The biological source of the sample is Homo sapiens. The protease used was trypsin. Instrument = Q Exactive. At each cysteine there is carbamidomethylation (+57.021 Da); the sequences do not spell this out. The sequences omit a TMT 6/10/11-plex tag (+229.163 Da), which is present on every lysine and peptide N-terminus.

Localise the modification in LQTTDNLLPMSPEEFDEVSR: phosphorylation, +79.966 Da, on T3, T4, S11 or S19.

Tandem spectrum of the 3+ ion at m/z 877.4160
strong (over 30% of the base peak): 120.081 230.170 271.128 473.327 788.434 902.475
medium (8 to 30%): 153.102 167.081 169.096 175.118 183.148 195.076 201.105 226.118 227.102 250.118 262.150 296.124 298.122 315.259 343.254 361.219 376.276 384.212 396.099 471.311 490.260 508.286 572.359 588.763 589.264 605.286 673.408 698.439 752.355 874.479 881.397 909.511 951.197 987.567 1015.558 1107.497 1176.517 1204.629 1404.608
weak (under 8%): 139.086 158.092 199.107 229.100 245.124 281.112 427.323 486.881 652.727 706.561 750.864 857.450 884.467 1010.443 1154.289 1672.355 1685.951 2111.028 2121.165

The modification must be on S11, not on T4, to fit b5+ at 788.434, b6+ at 902.475 and b7+ at 1015.558. Fits S11, not T3: b5+ at 788.434, b6+ at 902.475 and b7+ at 1015.558. For y3+ at 361.219, y4+ at 490.260 and y9+ at 1107.497, S11 gives a match and placement on S19 gives none. The modification resides on S11; written in full, LQTTDNLLPMS(ph)PEEFDEVSR.

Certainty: 0.99
Peak labels: 902.475: b6+; 788.434: b5+; 120.081: F immonium; 230.170: tag ion; 1107.497: y9+; 471.311: b2+; 490.260: y4+; 1015.558: b7+; 1404.608: y12-H3PO4+; 987.567: a7+; 343.254: b1+; 874.479: a6+; 361.219: y3+; 881.397: y7+; 175.118: y1+; 396.099: internal-PMS(ph); 1176.517: y10-H3PO4+; 572.359: b3+; 589.264: y10-H3PO4++ isotope; 227.102: internal-PE; 752.355: y6+; 201.105: internal-PM-CO; 315.259: a1+; 605.286: y5+; 673.408: b4+; 262.150: y2+; 588.763: y10-H3PO4++; 1010.443: y8+; 199.107: internal-PE-CO; 245.124: y2-NH3+; 158.092: y1-NH3+; 884.467: b6-H2O+; 229.100: internal-PM